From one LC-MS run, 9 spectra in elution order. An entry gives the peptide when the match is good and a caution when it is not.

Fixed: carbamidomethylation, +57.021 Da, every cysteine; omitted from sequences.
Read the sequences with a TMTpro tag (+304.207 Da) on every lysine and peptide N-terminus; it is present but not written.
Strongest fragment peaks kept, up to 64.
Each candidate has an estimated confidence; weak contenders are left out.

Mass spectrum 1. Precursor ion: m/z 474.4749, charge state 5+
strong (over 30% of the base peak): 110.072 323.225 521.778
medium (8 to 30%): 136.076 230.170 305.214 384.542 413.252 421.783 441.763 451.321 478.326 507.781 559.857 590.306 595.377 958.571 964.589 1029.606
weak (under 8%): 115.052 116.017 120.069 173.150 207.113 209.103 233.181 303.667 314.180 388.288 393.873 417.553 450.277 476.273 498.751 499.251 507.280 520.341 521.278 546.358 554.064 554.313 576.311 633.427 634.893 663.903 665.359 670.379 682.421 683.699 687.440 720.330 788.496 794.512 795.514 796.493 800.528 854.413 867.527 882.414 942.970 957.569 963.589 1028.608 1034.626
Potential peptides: no peptide assigned

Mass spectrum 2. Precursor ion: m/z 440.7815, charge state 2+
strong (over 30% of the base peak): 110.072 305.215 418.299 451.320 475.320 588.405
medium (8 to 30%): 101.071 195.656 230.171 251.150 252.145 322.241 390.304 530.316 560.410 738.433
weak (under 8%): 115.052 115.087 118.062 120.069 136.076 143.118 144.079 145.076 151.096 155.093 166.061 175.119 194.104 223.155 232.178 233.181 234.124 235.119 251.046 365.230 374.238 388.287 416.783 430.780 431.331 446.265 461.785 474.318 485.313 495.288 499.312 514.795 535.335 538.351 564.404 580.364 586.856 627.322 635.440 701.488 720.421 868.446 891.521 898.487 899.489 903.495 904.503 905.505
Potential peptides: no confident match

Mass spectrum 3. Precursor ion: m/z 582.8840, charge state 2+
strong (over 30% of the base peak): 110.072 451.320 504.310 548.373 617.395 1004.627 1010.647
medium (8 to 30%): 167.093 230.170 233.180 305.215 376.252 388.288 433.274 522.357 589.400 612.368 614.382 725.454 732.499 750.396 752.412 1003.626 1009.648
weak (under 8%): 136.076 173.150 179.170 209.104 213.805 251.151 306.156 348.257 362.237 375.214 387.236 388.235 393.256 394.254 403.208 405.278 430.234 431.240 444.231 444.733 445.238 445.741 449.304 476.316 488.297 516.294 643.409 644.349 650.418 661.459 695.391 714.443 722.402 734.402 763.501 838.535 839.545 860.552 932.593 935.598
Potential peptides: no reliable match

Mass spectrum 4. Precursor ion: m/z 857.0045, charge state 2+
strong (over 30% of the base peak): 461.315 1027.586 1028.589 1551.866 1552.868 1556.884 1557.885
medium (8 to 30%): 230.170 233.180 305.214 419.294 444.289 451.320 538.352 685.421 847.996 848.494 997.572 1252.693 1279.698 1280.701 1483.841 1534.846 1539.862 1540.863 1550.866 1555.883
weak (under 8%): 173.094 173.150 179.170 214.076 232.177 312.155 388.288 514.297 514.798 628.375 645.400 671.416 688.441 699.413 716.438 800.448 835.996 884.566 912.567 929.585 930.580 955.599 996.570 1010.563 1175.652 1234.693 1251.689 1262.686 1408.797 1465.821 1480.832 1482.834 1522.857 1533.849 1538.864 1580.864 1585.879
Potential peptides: not identified

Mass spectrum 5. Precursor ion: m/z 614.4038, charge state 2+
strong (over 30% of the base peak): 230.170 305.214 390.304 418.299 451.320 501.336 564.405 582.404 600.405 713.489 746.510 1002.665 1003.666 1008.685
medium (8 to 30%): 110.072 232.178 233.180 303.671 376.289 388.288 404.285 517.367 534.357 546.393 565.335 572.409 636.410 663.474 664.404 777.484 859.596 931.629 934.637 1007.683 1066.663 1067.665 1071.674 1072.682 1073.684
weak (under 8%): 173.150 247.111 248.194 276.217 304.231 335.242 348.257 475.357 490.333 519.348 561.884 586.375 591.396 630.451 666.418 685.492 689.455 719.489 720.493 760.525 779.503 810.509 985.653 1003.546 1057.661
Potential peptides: not identified

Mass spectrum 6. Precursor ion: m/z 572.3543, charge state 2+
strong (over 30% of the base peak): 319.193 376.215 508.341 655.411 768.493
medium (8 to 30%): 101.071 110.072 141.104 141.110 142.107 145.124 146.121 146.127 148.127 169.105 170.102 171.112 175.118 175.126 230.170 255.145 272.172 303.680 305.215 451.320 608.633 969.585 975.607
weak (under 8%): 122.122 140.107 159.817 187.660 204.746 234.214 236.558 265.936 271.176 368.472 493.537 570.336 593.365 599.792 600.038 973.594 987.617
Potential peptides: not identified

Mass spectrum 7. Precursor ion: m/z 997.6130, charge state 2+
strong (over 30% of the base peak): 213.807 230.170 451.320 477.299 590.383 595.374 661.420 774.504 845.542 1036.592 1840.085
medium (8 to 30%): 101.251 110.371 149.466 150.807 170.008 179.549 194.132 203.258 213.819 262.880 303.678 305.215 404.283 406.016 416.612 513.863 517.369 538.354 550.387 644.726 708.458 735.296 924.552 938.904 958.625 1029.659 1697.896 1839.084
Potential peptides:
1. TALALAIAQELGSK 99%
Calculated mass: 1993.2069 Da | Protein match: RuvB-like 1 (RUVBL1, Q9Y265) | Location: 77-90
Annotated peaks: {"451.320": "y1", "538.354": "y2", "595.374": "y3", "708.458": "y4", "1036.592": "y7", "477.299": "b2", "590.383": "b3", "661.420": "b4", "774.504": "b5", "845.542": "b6", "958.625": "b7", "1029.659": "b8", "305.215": "cleaved tag"}

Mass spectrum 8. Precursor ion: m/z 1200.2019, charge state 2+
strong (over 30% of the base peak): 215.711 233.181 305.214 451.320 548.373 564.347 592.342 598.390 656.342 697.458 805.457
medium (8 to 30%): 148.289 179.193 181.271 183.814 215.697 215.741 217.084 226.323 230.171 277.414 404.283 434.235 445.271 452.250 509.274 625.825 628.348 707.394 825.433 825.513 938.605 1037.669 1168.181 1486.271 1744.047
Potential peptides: unidentified

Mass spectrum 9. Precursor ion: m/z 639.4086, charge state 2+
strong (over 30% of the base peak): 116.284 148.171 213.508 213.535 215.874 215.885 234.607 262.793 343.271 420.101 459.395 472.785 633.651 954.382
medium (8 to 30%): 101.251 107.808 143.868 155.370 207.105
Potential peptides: unassigned

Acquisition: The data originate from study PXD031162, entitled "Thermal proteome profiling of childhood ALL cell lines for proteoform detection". This sample is of Homo sapiens origin. Sample conditions: material: cells; health: childhood B cell precursor acute lymphoblastic leukemia; extract: soluble protein after heat treatment; fraction: 56. The digesting enzyme was trypsin. Fragmentation was carried out by HCD, with Q Exactive HF as the instrument.